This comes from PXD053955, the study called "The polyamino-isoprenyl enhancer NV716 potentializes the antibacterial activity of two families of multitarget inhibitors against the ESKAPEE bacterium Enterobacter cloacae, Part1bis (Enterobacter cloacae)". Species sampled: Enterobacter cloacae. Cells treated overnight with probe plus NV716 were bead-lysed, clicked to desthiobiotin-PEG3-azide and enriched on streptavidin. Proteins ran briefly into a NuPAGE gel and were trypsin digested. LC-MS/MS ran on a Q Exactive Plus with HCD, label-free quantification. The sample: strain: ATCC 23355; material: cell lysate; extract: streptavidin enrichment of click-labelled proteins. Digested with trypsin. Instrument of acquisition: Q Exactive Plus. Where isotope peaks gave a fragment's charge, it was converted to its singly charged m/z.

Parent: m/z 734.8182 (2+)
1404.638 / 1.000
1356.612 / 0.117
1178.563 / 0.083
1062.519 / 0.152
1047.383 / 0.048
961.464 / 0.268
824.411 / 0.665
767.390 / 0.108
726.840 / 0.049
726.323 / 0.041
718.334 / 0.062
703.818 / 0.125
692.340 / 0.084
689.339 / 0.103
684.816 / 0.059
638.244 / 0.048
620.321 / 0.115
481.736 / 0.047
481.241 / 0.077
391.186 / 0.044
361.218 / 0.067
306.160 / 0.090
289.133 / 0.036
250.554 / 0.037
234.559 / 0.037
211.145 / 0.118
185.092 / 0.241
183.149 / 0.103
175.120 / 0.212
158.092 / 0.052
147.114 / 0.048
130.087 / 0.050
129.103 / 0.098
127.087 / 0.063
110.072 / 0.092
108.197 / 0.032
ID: SGM(+15.99)DTHGFGMASVR
Conf.: confident
Formula: C59H93N19O21S2; Share of listed intensity explained: 39%; Bond coverage: 7 of 13; Protein: 2-amino-3-ketobutyrate coenzyme A ligase (kbl, A0A7H8UBI7); Taxon: Enterobacter cloacae; Measured neutral mass: 1467.622 Da
Peak identities: imm H (110.072); y1-17 (158.092); y1 (175.120); y3 (361.218); y9^2 (481.241); y6 (620.321); y7 (767.390); y8 (824.411); y9 (961.464); y10 (1062.519)